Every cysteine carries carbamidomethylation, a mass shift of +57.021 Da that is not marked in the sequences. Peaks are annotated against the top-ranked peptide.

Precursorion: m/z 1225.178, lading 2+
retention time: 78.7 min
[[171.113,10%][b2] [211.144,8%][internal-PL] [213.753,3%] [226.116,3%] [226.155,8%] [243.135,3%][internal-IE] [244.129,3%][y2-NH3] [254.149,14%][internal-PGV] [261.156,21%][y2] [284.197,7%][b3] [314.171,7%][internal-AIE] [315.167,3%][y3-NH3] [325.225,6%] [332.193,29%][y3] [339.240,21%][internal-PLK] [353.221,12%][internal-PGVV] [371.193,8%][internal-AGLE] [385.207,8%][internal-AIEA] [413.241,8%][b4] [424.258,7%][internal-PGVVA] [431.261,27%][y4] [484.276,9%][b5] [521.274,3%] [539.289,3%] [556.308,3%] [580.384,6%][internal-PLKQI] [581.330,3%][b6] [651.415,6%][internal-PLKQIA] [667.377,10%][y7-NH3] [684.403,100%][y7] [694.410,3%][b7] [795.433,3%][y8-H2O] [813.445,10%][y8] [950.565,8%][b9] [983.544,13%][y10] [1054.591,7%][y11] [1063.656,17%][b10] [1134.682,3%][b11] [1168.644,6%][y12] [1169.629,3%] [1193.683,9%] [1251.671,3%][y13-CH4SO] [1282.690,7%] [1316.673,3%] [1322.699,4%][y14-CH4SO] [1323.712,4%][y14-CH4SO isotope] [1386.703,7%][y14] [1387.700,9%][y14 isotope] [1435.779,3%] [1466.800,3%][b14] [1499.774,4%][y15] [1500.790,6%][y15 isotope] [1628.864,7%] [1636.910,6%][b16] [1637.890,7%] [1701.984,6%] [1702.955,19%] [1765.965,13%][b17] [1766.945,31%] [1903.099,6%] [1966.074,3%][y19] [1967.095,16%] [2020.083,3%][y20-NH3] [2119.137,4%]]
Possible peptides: {"VAIEAPLKQIAM[Oxidation]NAGLEPGVVANK": "99%"}
PTMs: oxidation on M12
Cleavages seen: 17 of 23
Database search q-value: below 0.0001
Residues whose order the peaks leave open: V1-A2, K8-Q9, G15-L16, P18-V20, N23-K24

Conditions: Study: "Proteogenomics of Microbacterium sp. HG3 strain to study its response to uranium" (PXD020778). Material from Microbacterium sp. was analysed. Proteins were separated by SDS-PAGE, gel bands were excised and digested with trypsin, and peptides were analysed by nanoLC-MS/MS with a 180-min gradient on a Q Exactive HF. The sample: strain: HG3. Protease used: trypsin. Measurements were performed with Q Exactive HF as the instrument.